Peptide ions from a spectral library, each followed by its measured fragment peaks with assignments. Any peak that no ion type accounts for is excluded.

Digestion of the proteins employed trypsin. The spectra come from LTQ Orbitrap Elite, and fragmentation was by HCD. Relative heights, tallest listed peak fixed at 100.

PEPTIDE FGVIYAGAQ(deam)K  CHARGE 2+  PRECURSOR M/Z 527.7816
120.081 100 imm. F
129.103 87 y1-H2O
130.087 34 y1-NH3
136.076 30 imm. Y
147.113 50 y1
205.097 31 b2
304.166 24 b3
404.217 23 y4
475.251 42 y5
518.775 25 precursor-H2O^2
638.319 74 y6
751.402 77 y7
907.488 36 y9
Certainty: high, 95%